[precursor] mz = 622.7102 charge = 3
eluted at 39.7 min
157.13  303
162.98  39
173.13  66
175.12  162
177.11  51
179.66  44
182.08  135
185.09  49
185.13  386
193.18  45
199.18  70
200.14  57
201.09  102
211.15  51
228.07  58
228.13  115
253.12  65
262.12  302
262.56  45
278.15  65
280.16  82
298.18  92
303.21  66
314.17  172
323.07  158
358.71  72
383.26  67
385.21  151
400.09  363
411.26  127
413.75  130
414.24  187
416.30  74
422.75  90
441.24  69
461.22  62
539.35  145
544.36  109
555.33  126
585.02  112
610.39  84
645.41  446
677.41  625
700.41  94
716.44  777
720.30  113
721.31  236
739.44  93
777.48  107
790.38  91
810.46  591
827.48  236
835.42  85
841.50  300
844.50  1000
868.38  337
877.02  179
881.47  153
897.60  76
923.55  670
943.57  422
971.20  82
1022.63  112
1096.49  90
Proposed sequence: LAEAKPSLLVQATQLKR, probability 99%
Modified residues: none | Chemical formula: C83H148N24O24 | Calculated monoisotopic mass: 1865.1098 Da | Bond coverage: 14 of 16 | Organism: Arabidopsis thaliana | Neutral mass: 1865.109 Da | Order not fixed by the main ion series: P6-L8
Fragment annotation: 175.12 y1 | 303.21 y2 | 416.30 y3 | 544.36 y4 | 645.41 y5 | 716.44 y6 | 844.50 y7 | 422.75 y7(2+) | 943.57 y8 | 677.41 y12(2+) | 841.50 y15(2+) | 877.02 y16(2+) | 585.02 y16(3+) | 185.13 b2 | 314.17 b3 | 385.21 b4 | 810.46 b8 | 923.55 b9 | 1022.63 b10 | 200.14 y3-17(2+) | 827.48 y7-17 | 413.75 y7-18(2+) | 414.24 y7-17(2+) | 157.13 a2 | 185.09 internal-PS | 201.09 internal-AE | 228.13 internal-VQ | 280.16 internal-PSL-18 | 298.18 internal-PSL | 411.26 internal-PSLL

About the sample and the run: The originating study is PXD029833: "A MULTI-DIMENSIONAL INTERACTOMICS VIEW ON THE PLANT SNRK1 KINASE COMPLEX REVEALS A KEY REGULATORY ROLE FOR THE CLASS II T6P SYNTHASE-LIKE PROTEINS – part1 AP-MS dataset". The sample analysed here came from Arabidopsis thaliana. Digested with trypsin.